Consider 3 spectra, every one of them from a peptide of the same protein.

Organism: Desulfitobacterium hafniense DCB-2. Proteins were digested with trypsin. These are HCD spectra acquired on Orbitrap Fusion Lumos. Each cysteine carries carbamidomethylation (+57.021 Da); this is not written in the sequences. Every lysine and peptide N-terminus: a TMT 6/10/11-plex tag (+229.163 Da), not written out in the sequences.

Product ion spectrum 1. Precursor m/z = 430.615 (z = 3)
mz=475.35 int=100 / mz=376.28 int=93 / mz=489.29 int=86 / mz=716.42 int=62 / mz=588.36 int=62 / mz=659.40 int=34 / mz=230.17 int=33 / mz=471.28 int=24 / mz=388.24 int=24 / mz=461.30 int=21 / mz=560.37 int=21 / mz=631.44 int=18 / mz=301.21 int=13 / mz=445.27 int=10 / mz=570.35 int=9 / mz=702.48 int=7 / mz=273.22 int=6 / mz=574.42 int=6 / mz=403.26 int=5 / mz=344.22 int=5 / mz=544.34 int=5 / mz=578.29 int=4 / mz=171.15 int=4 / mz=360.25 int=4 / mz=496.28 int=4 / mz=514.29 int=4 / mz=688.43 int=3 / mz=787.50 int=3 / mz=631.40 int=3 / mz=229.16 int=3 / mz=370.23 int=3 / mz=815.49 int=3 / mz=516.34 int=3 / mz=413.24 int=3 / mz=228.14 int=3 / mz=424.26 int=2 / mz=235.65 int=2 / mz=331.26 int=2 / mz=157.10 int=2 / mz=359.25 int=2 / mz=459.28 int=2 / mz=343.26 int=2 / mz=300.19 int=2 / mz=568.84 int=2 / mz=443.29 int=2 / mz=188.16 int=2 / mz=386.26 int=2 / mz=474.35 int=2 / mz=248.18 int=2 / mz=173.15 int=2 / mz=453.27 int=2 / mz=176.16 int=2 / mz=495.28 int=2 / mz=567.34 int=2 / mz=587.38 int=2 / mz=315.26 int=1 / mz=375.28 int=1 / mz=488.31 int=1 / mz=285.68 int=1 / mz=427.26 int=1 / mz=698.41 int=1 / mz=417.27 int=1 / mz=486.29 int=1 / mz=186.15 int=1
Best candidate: ASTVAGVVK [99%]
Ion assignments:
157.10	int. GV
228.14	int. VAG
230.17	cleaved tag
273.22	a1
301.21	b1
359.25	y1-17
360.25	a2
370.23	b2-18
376.28	y1
388.24	b2
443.29	y7-17^2
461.30	a3
471.28	b3-18
475.35	y2
489.29	b3
560.37	a4
570.35	b4-18
574.42	y3
588.36	b4
631.40	a5
631.44	y4
659.40	b5
688.43	a6
698.41	b6-18
702.48	y5
716.42	b6
787.50	a7
815.49	b7

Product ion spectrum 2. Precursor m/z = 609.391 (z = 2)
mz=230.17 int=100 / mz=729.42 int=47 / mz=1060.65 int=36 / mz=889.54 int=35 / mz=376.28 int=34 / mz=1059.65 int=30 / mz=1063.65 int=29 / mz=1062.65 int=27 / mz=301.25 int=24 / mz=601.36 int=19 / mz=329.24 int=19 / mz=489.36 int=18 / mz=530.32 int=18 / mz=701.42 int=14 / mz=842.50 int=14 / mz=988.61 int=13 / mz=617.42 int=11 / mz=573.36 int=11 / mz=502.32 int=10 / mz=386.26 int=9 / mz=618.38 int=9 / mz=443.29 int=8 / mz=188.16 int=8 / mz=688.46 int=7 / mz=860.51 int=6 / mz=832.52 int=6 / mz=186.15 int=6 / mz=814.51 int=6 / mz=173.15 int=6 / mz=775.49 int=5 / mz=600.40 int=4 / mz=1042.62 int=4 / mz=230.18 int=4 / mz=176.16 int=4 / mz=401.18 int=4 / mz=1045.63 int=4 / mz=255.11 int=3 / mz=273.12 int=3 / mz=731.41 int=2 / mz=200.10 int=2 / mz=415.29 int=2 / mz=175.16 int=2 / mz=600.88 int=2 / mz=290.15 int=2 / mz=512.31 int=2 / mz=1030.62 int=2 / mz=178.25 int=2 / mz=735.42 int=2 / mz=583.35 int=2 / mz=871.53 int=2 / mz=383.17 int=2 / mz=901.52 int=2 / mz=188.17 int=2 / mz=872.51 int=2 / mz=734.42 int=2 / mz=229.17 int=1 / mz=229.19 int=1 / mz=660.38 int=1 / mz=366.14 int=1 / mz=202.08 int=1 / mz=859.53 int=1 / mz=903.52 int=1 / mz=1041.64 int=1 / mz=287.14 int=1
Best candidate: VGGSAQIK [99%]
Ion assignments:
200.10	int. AQ
202.08	int. GGS
230.17	cleaved tag
273.12	int. GGSA
287.14	int. SAQ
301.25	a1
329.24	b1
376.28	y1
386.26	b2
415.29	a3
443.29	b3
489.36	y2
502.32	a4
512.31	b4-18
530.32	b4
573.36	a5
583.35	b5-18
600.40	y3-17
600.88	prec-17^2
601.36	b5
617.42	y3
688.46	y4
701.42	a6
729.42	b6
775.49	y5
814.51	y6-18
832.52	y6
842.50	b7
871.53	y7-18
872.51	y7-17
889.54	y7

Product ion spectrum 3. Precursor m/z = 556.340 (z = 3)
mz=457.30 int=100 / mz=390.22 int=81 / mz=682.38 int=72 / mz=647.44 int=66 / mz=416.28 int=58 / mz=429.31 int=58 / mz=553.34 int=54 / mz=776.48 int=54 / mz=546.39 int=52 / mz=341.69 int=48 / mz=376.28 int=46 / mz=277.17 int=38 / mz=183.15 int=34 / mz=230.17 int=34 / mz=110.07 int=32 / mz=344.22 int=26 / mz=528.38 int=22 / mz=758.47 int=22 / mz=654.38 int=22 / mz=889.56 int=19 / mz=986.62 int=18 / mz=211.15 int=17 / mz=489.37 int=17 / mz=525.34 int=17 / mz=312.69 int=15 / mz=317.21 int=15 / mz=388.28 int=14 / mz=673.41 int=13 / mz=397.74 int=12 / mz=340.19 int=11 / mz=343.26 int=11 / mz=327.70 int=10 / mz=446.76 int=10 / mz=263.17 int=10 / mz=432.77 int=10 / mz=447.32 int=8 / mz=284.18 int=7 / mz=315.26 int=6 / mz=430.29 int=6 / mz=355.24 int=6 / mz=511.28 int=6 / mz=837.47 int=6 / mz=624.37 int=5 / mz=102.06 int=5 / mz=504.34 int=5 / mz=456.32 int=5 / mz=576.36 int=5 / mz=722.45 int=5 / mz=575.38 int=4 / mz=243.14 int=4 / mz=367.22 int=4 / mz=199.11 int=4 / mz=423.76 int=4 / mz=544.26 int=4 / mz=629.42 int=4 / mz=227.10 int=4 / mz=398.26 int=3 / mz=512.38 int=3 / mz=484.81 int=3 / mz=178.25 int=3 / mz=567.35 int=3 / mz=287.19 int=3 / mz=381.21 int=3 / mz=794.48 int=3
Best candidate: SVHEPLQTGLK [99%]
Ion assignments:
102.06	imm. E
110.07	imm. H
183.15	int. PL-28
199.11	int. EP-28
211.15	int. PL
227.10	int. EP
230.17	cleaved tag
277.17	b3^2
317.21	b1
340.19	int. EPL
341.69	b4^2
376.28	y1
381.21	b5-18^2
388.28	a2
390.22	b5^2
398.26	b2-18
416.28	b2
446.76	b6^2
484.81	y7-17^2
489.37	y2
525.34	a3
528.38	y3-18
546.39	y3
553.34	b3
629.42	y4-18
647.44	y4
654.38	a4
682.38	b4
758.47	y5-17

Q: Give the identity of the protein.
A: ATP synthase subunit alpha (atpA, B8FZ36).

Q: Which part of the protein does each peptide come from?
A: SVHEPLQTGLK (141-151), ASTVAGVVK (202-210), VGGSAQIK (366-373).

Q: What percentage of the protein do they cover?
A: Covered residues: 28/502 (6%).